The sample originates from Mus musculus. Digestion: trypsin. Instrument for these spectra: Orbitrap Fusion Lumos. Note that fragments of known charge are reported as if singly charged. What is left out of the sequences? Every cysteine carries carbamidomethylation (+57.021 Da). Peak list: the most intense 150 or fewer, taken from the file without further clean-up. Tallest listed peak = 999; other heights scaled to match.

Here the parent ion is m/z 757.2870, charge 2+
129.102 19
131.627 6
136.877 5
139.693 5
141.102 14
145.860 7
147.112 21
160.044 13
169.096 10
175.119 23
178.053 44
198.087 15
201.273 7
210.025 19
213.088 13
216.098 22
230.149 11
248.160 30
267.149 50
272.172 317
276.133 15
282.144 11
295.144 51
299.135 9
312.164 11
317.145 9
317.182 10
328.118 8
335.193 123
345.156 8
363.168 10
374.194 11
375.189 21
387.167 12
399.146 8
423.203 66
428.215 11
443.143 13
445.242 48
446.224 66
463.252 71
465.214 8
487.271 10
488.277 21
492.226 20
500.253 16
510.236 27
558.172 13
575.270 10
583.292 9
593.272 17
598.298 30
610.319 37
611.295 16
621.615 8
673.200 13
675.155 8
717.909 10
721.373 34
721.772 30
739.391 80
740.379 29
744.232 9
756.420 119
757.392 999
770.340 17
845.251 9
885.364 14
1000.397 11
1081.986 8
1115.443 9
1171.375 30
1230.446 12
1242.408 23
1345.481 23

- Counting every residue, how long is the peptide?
  It contains 15 residues.

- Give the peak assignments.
  y2+ (272.172), y14++ (721.772), y6+ (598.298), b13+ (1242.408), y13+ (1345.481), y1+ (175.119), y8+ (770.340), a2+ (141.102), y9+ (885.364), int. PDDDD (558.172), int. PDDD (443.143), y12+ (1230.446), y10+ (1000.397), b2+ (169.096), y11+ (1115.443), b7+ (744.232), b4+ (399.146)

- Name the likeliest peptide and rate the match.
  APDDDDDGDGGPDPR
ID confidence: confident, 99%

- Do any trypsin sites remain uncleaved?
  No missed sites.